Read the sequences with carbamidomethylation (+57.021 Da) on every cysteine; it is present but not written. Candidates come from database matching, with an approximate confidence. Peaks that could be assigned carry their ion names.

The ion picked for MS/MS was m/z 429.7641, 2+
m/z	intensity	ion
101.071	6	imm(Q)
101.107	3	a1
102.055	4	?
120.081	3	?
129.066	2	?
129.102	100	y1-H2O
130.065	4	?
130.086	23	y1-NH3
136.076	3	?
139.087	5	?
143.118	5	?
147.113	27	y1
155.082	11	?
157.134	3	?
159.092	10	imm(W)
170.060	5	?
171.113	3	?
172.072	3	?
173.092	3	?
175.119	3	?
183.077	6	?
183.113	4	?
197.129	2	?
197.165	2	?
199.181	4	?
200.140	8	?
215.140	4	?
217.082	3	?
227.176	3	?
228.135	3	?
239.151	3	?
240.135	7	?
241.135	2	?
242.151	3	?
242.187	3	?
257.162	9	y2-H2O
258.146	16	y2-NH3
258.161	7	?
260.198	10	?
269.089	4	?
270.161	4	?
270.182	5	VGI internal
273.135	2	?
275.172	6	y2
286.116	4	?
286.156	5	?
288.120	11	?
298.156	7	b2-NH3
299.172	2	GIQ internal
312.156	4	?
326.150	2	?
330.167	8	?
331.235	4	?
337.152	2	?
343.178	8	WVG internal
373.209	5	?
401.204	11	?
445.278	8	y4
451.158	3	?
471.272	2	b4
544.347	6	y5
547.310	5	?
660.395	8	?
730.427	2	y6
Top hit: KWVGIQK (prob. 0.99)
Calculated monoisotopic mass: 857.5123 Da
Mass error: +1.5 ppm
Explained intensity: 53%
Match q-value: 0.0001
Source protein: Isoleucine--tRNA ligase (ileS, Q8RH47)
Residues: 135-141
Organism: Fusobacterium nucleatum
Measured neutral mass: 857.514 Da
Stretches of unproven order: none

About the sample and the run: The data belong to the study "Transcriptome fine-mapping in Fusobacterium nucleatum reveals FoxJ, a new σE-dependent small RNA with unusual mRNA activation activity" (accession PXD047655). Origin (species): Fusobacterium nucleatum subsp. nucleatum ATCC 23726. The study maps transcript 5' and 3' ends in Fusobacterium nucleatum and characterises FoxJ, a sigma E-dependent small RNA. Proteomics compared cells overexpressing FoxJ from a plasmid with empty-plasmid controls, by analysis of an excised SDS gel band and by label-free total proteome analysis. Recorded for this sample: strain: ATCC 23726; material: cells; genome: NZ_CP028109.1. Peptides were generated by digestion with trypsin. Spectra from Orbitrap Fusion, fragmentation method HCD.